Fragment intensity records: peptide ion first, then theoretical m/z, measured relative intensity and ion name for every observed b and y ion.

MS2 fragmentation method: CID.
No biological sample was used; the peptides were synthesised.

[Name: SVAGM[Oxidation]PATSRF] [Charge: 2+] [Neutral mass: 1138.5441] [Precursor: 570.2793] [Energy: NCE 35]
|| m/z || интенсивность || отнесение ||
|| 166.086 || 0.2 || y1+ ||
|| 187.108 || 5.2 || b2+ ||
|| 258.145 || 3.4 || b3+ ||
|| 291.156 || 0.1 || y5++ ||
|| 315.166 || 1.5 || b4+ ||
|| 322.187 || 2.2 || y2+ ||
|| 339.682 || 1.3 || y6++ ||
|| 409.219 || 8.9 || y3+ ||
|| 413.200 || 5.3 || y7++ ||
|| 441.711 || 2.1 || y8++ ||
|| 462.202 || 16.6 || b5+ ||
|| 477.229 || 53.9 || y9++ ||
|| 487.740 || 24.7 || b10++ ||
|| 510.267 || 7.9 || y4+ ||
|| 526.763 || 1.4 || y10++ ||
|| 559.254 || 0.3 || b6+ ||
|| 581.304 || 1.7 || y5+ ||
|| 630.292 || 2.5 || b7+ ||
|| 678.357 || 100.0 || y6+ ||
|| 731.339 || 3.0 || b8+ ||
|| 818.371 || 1.3 || b9+ ||
|| 825.392 || 5.4 || y7+ ||
|| 882.414 || 14.5 || y8+ ||
|| 953.451 || 21.6 || y9+ ||
|| 974.472 || 0.5 || b10+ ||
|| 1052.519 || 0.1 || y10+ ||

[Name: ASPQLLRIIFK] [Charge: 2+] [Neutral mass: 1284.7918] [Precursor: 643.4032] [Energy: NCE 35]
|| m/z || интенсивность || отнесение ||
|| 256.129 || 0.1 || b3+ ||
|| 294.181 || 12.2 || y2+ ||
|| 383.732 || 1.7 || b7++ ||
|| 384.188 || 1.3 || b4+ ||
|| 395.271 || 0.1 || y6++ ||
|| 407.265 || 2.4 || y3+ ||
|| 440.274 || 1.9 || b8++ ||
|| 496.816 || 3.2 || b9++ ||
|| 497.272 || 3.2 || b5+ ||
|| 515.842 || 0.8 || y8++ ||
|| 520.349 || 2.6 || y4+ ||
|| 564.369 || 100.0 || y9++ ||
|| 570.350 || 1.4 || b10++ ||
|| 607.885 || 7.8 || y10++ ||
|| 610.356 || 1.0 || b6+ ||
|| 676.450 || 5.0 || y5+ ||
|| 766.457 || 3.4 || b7+ ||
|| 789.535 || 6.5 || y6+ ||
|| 879.541 || 6.1 || b8+ ||
|| 902.619 || 5.3 || y7+ ||
|| 992.625 || 23.4 || b9+ ||
|| 1030.677 || 1.3 || y8+ ||
|| 1127.730 || 1.9 || y9+ ||
|| 1139.693 || 8.6 || b10+ ||
|| 1214.762 || 0.1 || y10+ ||

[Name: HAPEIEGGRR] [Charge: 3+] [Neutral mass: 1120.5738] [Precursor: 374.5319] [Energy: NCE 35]
|| m/z || интенсивность || отнесение ||
|| 153.582 || 0.1 || b3++ ||
|| 166.114 || 1.5 || y2++ ||
|| 175.119 || 4.4 || y1+ ||
|| 209.103 || 31.0 || b2+ ||
|| 218.103 || 0.3 || b4++ ||
|| 223.135 || 16.9 || y4++ ||
|| 274.645 || 1.2 || b5++ ||
|| 287.656 || 3.3 || y5++ ||
|| 306.156 || 0.4 || b3+ ||
|| 331.220 || 4.5 || y2+ ||
|| 339.166 || 2.3 || b6++ ||
|| 344.198 || 26.3 || y6++ ||
|| 367.677 || 15.8 || b7++ ||
|| 388.242 || 0.7 || y3+ ||
|| 396.188 || 0.7 || b8++ ||
|| 408.720 || 2.5 || y7++ ||
|| 435.199 || 9.1 || b4+ ||
|| 445.263 || 3.6 || y4+ ||
|| 457.246 || 100.0 || y8++ ||
|| 474.238 || 2.0 || b9++ ||
|| 492.765 || 53.3 || y9++ ||
|| 548.283 || 3.1 || b5+ ||
|| 574.306 || 1.0 || y5+ ||
|| 677.325 || 3.9 || b6+ ||
|| 687.390 || 0.5 || y6+ ||
|| 791.368 || 0.1 || b8+ ||
|| 816.432 || 0.1 || y7+ ||

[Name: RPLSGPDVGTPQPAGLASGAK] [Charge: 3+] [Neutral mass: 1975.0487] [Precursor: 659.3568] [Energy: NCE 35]
|| m/z || интенсивность || отнесение ||
|| 181.605 || 0.1 || y4++ ||
|| 217.124 || 0.1 || y5++ ||
|| 218.150 || 0.1 || y2+ ||
|| 254.161 || 1.0 || b2+ ||
|| 256.153 || 0.2 || b5++ ||
|| 275.171 || 0.5 || y3+ ||
|| 362.193 || 2.0 || b7++ ||
|| 362.203 || 2.0 || y4+ ||
|| 367.245 || 0.9 || b3+ ||
|| 386.222 || 20.4 || y9++ ||
|| 411.727 || 5.2 || b8++ ||
|| 433.241 || 3.6 || y5+ ||
|| 440.238 || 3.8 || b9++ ||
|| 450.251 || 0.6 || y10++ ||
|| 454.277 || 0.6 || b4+ ||
|| 490.762 || 36.5 || b10++ ||
|| 498.777 || 100.0 || y11++ ||
|| 511.299 || 1.0 || b5+ ||
|| 539.288 || 2.5 || b11++ ||
|| 546.325 || 1.9 || y6+ ||
|| 549.301 || 4.5 || y12++ ||
|| 577.812 || 3.6 || y13++ ||
|| 603.317 || 36.7 || b12++ ||
|| 603.346 || 36.7 || y7+ ||
|| 608.352 || 0.2 || b6+ ||
|| 627.346 || 2.3 || y14++ ||
|| 651.844 || 0.5 || b13++ ||
|| 674.383 || 3.0 || y8+ ||
|| 684.859 || 0.1 || y15++ ||
|| 687.362 || 2.6 || b14++ ||
|| 715.873 || 1.3 || b15++ ||
|| 723.378 || 7.5 || b7+ ||
|| 733.386 || 0.2 || y16++ ||
|| 761.897 || 0.4 || y17++ ||
|| 771.436 || 62.8 || y9+ ||
|| 772.415 || 25.8 || b16++ ||
|| 805.413 || 0.7 || y18++ ||
|| 807.934 || 2.1 || b17++ ||
|| 822.447 || 12.4 || b8+ ||
|| 851.450 || 0.8 || b18++ ||
|| 879.468 || 4.5 || b9+ ||
|| 899.495 || 19.8 || y10+ ||
|| 910.481 || 0.1 || y20++ ||
|| 915.479 || 1.5 || b20++ ||
|| 980.516 || 45.7 || b10+ ||
|| 996.547 || 24.6 || y11+ ||
|| 1077.569 || 0.1 || b11+ ||
|| 1097.595 || 0.6 || y12+ ||
|| 1154.616 || 1.4 || y13+ ||
|| 1205.627 || 2.7 || b12+ ||

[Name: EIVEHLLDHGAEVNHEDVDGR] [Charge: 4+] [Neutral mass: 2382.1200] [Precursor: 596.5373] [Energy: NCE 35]
|| m/z || интенсивность || отнесение ||
|| 175.119 || 1.0 || y1+ ||
|| 223.622 || 1.2 || y4++ ||
|| 232.140 || 36.8 || y2+ ||
|| 243.134 || 7.5 || b2+ ||
|| 276.460 || 1.4 || y7+++ ||
|| 281.135 || 0.4 || y5++ ||
|| 304.656 || 0.5 || b5++ ||
|| 314.474 || 0.8 || y8+++ ||
|| 342.202 || 3.2 || b3+ ||
|| 345.656 || 1.6 || y6++ ||
|| 347.167 || 11.3 || y3+ ||
|| 347.497 || 11.3 || y9+++ ||
|| 361.198 || 0.9 || b6++ ||
|| 390.511 || 1.3 || y10+++ ||
|| 405.544 || 1.4 || b11+++ ||
|| 414.186 || 9.8 || y7++ ||
|| 414.190 || 9.8 || y11+++ ||
|| 433.197 || 2.5 || y12+++ ||
|| 446.236 || 25.3 || y4+ ||
|| 448.558 || 2.5 || b12+++ ||
|| 471.207 || 5.9 || y8++ ||
|| 471.245 || 5.9 || b4+ ||
|| 475.253 || 5.5 || b8++ ||
|| 478.883 || 70.4 || y13+++ ||
|| 481.581 || 2.0 || b13+++ ||
|| 519.595 || 4.6 || b14+++ ||
|| 520.741 || 12.6 || y9++ ||
|| 543.783 || 12.1 || b9++ ||
|| 554.920 || 20.4 || y15+++ ||
|| 561.263 || 58.5 || y5+ ||
|| 565.281 || 12.7 || b15+++ ||
|| 572.293 || 7.8 || b10++ ||
|| 585.263 || 16.0 || y10++ ||
|| 607.812 || 2.0 || b11++ ||
|| 608.295 || 16.7 || b16+++ ||
|| 608.304 || 16.7 || b5+ ||
|| 620.781 || 11.9 || y11++ ||
|| 646.638 || 7.7 || b17+++ ||
|| 649.292 || 62.3 || y12++ ||
|| 672.333 || 6.4 || b12++ ||
|| 679.661 || 5.4 || b18+++ ||
|| 681.316 || 54.7 || y18+++ ||
|| 690.305 || 28.5 || y6+ ||
|| 714.338 || 100.0 || y19+++ ||
|| 717.821 || 12.9 || y13++ ||
|| 718.003 || 12.9 || b19+++ ||
|| 721.388 || 6.4 || b6+ ||
|| 721.867 || 6.4 || b13++ ||
|| 775.335 || 11.4 || y14++ ||
|| 778.889 || 7.2 || b14++ ||
|| 827.364 || 3.6 || y7+ ||
|| 831.877 || 6.7 || y15++ ||
|| 834.472 || 3.9 || b7+ ||
|| 847.418 || 4.4 || b15++ ||
|| 888.419 || 30.1 || y16++ ||
|| 941.407 || 2.7 || y8+ ||
|| 949.499 || 7.1 || b8+ ||
|| 969.453 || 0.1 || b17++ ||
|| 1018.987 || 0.3 || b18++ ||
|| 1021.470 || 0.3 || y18++ ||
|| 1040.476 || 0.4 || y9+ ||
|| 1086.558 || 0.5 || b9+ ||
|| 1127.546 || 0.1 || y20++ ||
|| 1143.579 || 0.1 || b10+ ||
|| 1169.518 || 0.1 || y10+ ||
|| 1343.659 || 0.1 || b12+ ||
|| 1434.636 || 0.1 || y13+ ||

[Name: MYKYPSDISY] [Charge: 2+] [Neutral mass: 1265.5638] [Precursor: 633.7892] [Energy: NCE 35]
|| m/z || интенсивность || отнесение ||
|| 182.081 || 5.7 || y1+ ||
|| 269.113 || 63.5 || y2+ ||
|| 295.111 || 22.4 || b2+ ||
|| 382.197 || 6.4 || y3+ ||
|| 423.206 || 25.8 || b3+ ||
|| 443.194 || 1.2 || b7++ ||
|| 486.737 || 4.4 || y8++ ||
|| 497.224 || 1.5 || y4+ ||
|| 499.736 || 15.2 || b8++ ||
|| 543.252 || 71.5 || b9++ ||
|| 568.269 || 9.9 || y9++ ||
|| 584.256 || 5.9 || y5+ ||
|| 586.269 || 52.2 || b4+ ||
|| 681.309 || 58.6 || y6+ ||
|| 683.322 || 8.7 || b5+ ||
|| 770.354 || 4.3 || b6+ ||
|| 844.372 || 67.5 || y7+ ||
|| 885.381 || 18.3 || b7+ ||
|| 972.467 || 90.7 || y8+ ||
|| 998.465 || 100.0 || b8+ ||
|| 1085.497 || 31.8 || b9+ ||
|| 1135.531 || 22.4 || y9+ ||

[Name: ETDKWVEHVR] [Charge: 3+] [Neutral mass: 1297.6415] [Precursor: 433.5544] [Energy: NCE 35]
|| m/z || интенсивность || отнесение ||
|| 175.119 || 15.0 || y1+ ||
|| 206.127 || 41.3 || y3++ ||
|| 231.098 || 3.2 || b2+ ||
|| 270.648 || 16.2 || y4++ ||
|| 274.187 || 29.7 || y2+ ||
|| 320.182 || 21.7 || y5++ ||
|| 346.124 || 3.5 || b3+ ||
|| 380.187 || 3.5 || b6++ ||
|| 411.246 || 92.5 || y3+ ||
|| 413.222 || 39.5 || y6++ ||
|| 444.709 || 0.4 || b7++ ||
|| 474.219 || 3.1 || b4+ ||
|| 477.269 || 57.6 || y7++ ||
|| 513.238 || 10.1 || b8++ ||
|| 534.783 || 73.6 || y8++ ||
|| 540.289 || 100.0 || y4+ ||
|| 585.307 || 24.6 || y9++ ||
|| 639.357 || 7.5 || y5+ ||
|| 660.299 || 3.1 || b5+ ||
|| 759.367 || 3.4 || b6+ ||
|| 825.437 || 3.6 || y6+ ||
|| 888.410 || 1.5 || b7+ ||
|| 1025.469 || 0.1 || b8+ ||

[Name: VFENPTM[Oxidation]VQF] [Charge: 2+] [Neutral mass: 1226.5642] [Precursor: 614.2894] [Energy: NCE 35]
|| m/z || интенсивность || отнесение ||
|| 247.144 || 15.4 || b2+ ||
|| 294.145 || 26.5 || y2+ ||
|| 376.187 || 25.6 || b3+ ||
|| 393.213 || 46.2 || y3+ ||
|| 490.230 || 68.3 || b4+ ||
|| 540.249 || 23.9 || y4+ ||
|| 587.282 || 13.9 || b5+ ||
|| 641.296 || 5.1 || y5+ ||
|| 688.330 || 18.0 || b6+ ||
|| 738.349 || 74.2 || y6+ ||
|| 835.365 || 100.0 || b7+ ||
|| 852.392 || 34.5 || y7+ ||
|| 934.434 || 56.2 || b8+ ||
|| 981.435 || 2.2 || y8+ ||
|| 1062.492 || 63.9 || b9+ ||
|| 1128.503 || 0.2 || y9+ ||

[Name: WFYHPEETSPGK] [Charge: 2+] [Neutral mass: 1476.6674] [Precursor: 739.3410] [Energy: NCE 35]
|| m/z || интенсивность || отнесение ||
|| 301.187 || 21.4 || y3+ ||
|| 334.155 || 9.1 || b2+ ||
|| 374.180 || 0.4 || y7++ ||
|| 388.219 || 2.9 || y4+ ||
|| 422.706 || 0.6 || y8++ ||
|| 489.267 || 6.9 || y5+ ||
|| 491.235 || 7.1 || y9++ ||
|| 495.211 || 0.5 || b7++ ||
|| 497.218 || 6.7 || b3+ ||
|| 572.767 || 21.9 || y10++ ||
|| 589.251 || 5.4 || b9++ ||
|| 618.309 || 5.0 || y6+ ||
|| 634.277 || 31.0 || b4+ ||
|| 637.777 || 0.7 || b10++ ||
|| 646.301 || 11.9 || y11++ ||
|| 666.288 || 1.3 || b11++ ||
|| 731.330 || 30.5 || b5+ ||
|| 747.352 || 2.3 || y7+ ||
|| 844.405 || 100.0 || y8+ ||
|| 860.373 || 3.3 || b6+ ||
|| 981.464 || 28.8 || y9+ ||
|| 989.415 || 7.0 || b7+ ||
|| 1090.463 || 3.3 || b8+ ||
|| 1144.527 || 19.0 || y10+ ||
|| 1177.495 || 14.3 || b9+ ||
|| 1274.548 || 0.2 || b10+ ||
|| 1291.595 || 1.3 || y11+ ||
|| 1331.569 || 1.8 || b11+ ||

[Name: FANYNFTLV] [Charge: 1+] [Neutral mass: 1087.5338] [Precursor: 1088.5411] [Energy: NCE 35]
|| m/z || интенсивность || отнесение ||
|| 332.218 || 0.4 || y3+ ||
|| 333.156 || 1.0 || b3+ ||
|| 479.286 || 0.8 || y4+ ||
|| 496.219 || 3.0 || b4+ ||
|| 593.329 || 11.5 || y5+ ||
|| 610.262 || 10.5 || b5+ ||
|| 756.393 || 3.1 || y6+ ||
|| 757.330 || 25.0 || b6+ ||
|| 858.378 || 20.1 || b7+ ||
|| 870.436 || 2.8 || y7+ ||
|| 941.473 || 0.2 || y8+ ||
|| 971.462 || 100.0 || b8+ ||

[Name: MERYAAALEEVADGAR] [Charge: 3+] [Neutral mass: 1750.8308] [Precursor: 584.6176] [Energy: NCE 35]
|| m/z || интенсивность || отнесение ||
|| 175.119 || 4.1 || y1+ ||
|| 245.124 || 2.6 || y5++ ||
|| 246.156 || 3.3 || y2+ ||
|| 261.090 || 4.8 || b2+ ||
|| 294.659 || 2.3 || y6++ ||
|| 303.178 || 24.7 || y3+ ||
|| 326.150 || 2.0 || b5++ ||
|| 359.180 || 2.4 || y7++ ||
|| 361.668 || 3.0 || b6++ ||
|| 397.187 || 9.3 || b7++ ||
|| 417.191 || 3.6 || b3+ ||
|| 418.204 || 49.2 || y4+ ||
|| 423.701 || 7.8 || y8++ ||
|| 453.729 || 25.5 || b8++ ||
|| 480.243 || 8.8 || y9++ ||
|| 489.242 || 69.9 || y5+ ||
|| 515.762 || 7.0 || y10++ ||
|| 518.250 || 47.5 || b9++ ||
|| 551.280 || 7.2 || y11++ ||
|| 580.255 || 0.1 || b4+ ||
|| 586.799 || 0.7 || y12++ ||
|| 588.310 || 0.8 || y6+ ||
|| 632.306 || 100.0 || b11++ ||
|| 651.292 || 4.5 || b5+ ||
|| 667.824 || 69.5 || b12++ ||
|| 668.331 || 69.5 || y13++ ||
|| 717.353 || 28.6 || y7+ ||
|| 722.329 || 6.2 || b6+ ||
|| 725.338 || 48.2 || b13++ ||
|| 746.381 || 11.6 || y14++ ||
|| 753.848 || 12.5 || b14++ ||
|| 789.367 || 25.7 || b15++ ||
|| 793.366 || 13.6 || b7+ ||
|| 810.902 || 7.4 || y15++ ||
|| 846.395 || 13.5 || y8+ ||
|| 906.450 || 15.7 || b8+ ||
|| 959.479 || 3.0 || y9+ ||
|| 1030.516 || 0.9 || y10+ ||
|| 1035.493 || 4.1 || b9+ ||
|| 1164.535 || 3.4 || b10+ ||
|| 1263.604 || 0.3 || b11+ ||